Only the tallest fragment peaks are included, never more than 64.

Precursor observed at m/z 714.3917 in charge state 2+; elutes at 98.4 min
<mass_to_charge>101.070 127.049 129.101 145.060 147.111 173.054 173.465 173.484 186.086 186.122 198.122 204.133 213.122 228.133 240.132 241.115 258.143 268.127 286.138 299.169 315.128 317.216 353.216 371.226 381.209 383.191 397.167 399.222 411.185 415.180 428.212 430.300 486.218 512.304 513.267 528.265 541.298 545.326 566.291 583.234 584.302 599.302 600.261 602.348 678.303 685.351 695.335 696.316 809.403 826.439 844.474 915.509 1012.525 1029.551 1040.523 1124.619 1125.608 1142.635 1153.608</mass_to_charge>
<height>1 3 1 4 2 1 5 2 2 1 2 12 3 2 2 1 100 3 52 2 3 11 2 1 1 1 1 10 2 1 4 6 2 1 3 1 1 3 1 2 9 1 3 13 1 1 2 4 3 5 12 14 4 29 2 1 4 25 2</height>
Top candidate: (+57.02)-DLLNAELGDILGK (low); D(+57.02)LLNAELGDILGK (low)
The fragments leave the site open.
Protein match: Ictacalcin (H4Q32_017649, A0ABQ8LXC8); Location: 156-168; Organism: Labeo rohita; Precursor neutral mass: 1426.769 Da
What each peak is (first sequence):
y1-H2O	129.101
a1	145.060
y1	147.111
b1	173.054
int(NA)	186.086
y2-H2O	186.122
y2	204.133
int(LN)	228.133
a2	258.143
b2-H2O	268.127
b2	286.138
int(LNA)	299.169
int(NAE)	315.128
y3	317.216
a3	371.226
b3-H2O	381.209
b3	399.222
int(ELGD)	415.180
int(LNAE)	428.212
y4	430.300
b4	513.267
y5	545.326
b5-H2O	566.291
b5	584.302
y6	602.348
b6-H2O	695.335
b6-NH3	696.316
b7-NH3	809.403
y8	844.474
y9	915.509
y10-NH3	1012.525
y10	1029.551
y11-H2O	1124.619
y11-NH3	1125.608
y11	1142.635

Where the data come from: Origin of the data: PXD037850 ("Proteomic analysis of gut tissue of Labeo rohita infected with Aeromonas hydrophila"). The origin of the sample is Labeo rohita. The sample: material: intestine tissue; treatment: vehicle (PBS injection); time: 48 hours post infection. The protease used was trypsin. The instrument was Orbitrap Fusion, and the fragmentation method was HCD.